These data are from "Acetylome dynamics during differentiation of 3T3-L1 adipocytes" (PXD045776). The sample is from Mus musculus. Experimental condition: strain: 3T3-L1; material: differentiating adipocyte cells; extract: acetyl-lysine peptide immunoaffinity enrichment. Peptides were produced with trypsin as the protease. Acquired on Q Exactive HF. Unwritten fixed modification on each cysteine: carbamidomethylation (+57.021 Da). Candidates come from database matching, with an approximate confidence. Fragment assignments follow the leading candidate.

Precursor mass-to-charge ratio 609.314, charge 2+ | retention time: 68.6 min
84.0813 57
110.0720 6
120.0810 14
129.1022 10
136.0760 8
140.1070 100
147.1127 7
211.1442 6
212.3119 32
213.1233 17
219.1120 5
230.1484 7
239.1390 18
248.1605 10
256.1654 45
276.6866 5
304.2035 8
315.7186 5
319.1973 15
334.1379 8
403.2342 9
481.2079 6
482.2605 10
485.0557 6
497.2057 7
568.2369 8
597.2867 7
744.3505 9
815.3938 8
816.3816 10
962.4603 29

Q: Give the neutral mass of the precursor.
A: With 1.00728 as the proton mass, (m/z − 1.00728) × 2 = 1216.613 Da.

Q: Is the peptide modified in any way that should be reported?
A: Yes, the peptide bears propionylation on K2.

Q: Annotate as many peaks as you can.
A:
147.1127	y1
248.1605	y2
319.1973	y3
482.2605	y4
597.2867	y5
744.3505	y6
815.3938	y7
962.4603	y8
256.1654	b2
403.2342	b3
129.1022	y1-H2O
230.1484	y2-H2O
239.1390	b2-NH3
334.1379	internal-AFD
481.2079	internal-FAFD
497.2057	internal-AFDY
84.0813	K-NH3 immonium
120.0810	F immonium
136.0760	Y immonium

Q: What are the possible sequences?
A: AK[Propionyl]FAFDYATK (90%)

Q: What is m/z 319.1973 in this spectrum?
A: m/z 319.1973, ion y3, the last 3 residues (ATK), charge 1+.

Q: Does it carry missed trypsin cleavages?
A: Missed cleavages: none.

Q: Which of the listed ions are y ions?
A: y1, y2, y3, y4, y5, y6, y7 and y8.

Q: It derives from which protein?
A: Isocitrate dehydrogenase [NAD] subunit, mitochondrial (Idh3b, Q91VA7), residues 197 to 206.